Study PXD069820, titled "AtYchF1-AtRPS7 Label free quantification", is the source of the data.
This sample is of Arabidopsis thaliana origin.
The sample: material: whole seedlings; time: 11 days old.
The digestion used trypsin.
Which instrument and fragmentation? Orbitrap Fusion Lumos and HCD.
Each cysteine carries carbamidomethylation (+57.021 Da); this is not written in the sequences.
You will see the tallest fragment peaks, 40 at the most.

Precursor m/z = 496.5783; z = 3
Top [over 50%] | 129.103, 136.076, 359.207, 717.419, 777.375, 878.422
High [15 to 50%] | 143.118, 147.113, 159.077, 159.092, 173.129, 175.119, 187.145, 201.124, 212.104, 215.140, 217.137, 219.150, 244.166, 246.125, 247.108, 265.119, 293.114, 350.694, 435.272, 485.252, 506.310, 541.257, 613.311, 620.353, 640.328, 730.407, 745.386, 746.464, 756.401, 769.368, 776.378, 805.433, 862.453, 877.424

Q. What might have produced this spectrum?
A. YEVDLVEVCHPK
Confidence in the match: 99%

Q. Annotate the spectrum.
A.
y1-H2O	129.103
Y immonium	136.076
y1	147.113
y2	244.166
a2	265.119
b2	293.114
y4	541.257
y5	640.328
y6	769.368
Likely co-fragmented peptide: ITYQFYR [z=2] - y1 175.119, b2 215.140, y3 485.252, y4 613.311, y5 776.378, y6 877.424